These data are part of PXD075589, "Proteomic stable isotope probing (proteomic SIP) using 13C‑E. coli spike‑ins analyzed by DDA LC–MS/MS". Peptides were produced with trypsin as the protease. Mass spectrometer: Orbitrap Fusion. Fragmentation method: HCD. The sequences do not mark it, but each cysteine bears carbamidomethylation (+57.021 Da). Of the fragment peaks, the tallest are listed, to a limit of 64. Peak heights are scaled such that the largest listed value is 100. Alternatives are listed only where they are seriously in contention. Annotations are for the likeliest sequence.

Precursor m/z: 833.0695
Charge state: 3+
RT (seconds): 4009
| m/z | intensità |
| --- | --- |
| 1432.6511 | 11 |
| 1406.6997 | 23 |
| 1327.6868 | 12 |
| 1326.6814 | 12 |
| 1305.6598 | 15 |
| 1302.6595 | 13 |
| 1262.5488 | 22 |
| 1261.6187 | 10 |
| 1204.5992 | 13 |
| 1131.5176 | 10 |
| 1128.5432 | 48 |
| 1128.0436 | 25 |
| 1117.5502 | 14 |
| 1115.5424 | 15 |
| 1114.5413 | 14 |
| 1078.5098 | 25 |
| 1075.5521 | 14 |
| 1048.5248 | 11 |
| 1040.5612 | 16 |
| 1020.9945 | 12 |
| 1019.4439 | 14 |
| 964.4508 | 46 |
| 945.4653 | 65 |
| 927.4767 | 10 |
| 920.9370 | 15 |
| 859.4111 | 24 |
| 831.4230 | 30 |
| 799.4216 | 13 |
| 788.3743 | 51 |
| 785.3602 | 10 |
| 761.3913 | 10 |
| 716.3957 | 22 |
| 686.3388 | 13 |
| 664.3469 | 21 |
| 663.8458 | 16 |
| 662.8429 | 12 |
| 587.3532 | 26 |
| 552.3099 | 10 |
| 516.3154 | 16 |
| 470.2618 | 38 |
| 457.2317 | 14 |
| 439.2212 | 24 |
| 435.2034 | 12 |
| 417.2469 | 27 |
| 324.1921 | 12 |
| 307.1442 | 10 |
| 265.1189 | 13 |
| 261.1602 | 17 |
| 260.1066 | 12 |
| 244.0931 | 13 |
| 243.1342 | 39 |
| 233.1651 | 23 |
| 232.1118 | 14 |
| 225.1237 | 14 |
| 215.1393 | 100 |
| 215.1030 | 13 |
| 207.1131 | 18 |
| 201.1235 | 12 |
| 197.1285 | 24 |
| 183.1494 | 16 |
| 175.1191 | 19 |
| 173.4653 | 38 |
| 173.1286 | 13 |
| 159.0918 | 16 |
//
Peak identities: 307.1442 y2 +CK, 435.2034 y4 +GA, 788.3743 y7 +PQQ, 859.4111 y8 +A, 1019.4439 y9 +C, 1262.5488 y11 +GW, 1432.6511 y13 +GI, 785.3602 y14^2 +H, 920.9370 y17^2 +GLT, 964.4508 y18^2 +S, 1020.9945 y19^2 +I, 1078.5098 y20^2 +D, 1128.0436 y21^2 +V, 243.1342 b2 +EI, 457.2317 b4 +VD, 225.1237 b2-H2O, 324.1921 b3-H2O, 439.2212 b4-H2O, 552.3099 b5-H2O, 215.1393 a2, 159.0918 imm W, 1128.5432 y21^2 isotope
Ranking: {"EIVDISGLTHGIGWCAPQQGACK": "99%"}
Monoisotopic mass: 2496.1890 Da
Precursor mass error: -0.9 ppm
Explained intensity: 42%
Bonds covered: 13 of 22
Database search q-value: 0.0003
Residues whose order the peaks leave open: E1-I2, G7-T9, G11-I12, G13-W14, P17-Q19, G20-A21, C22-K23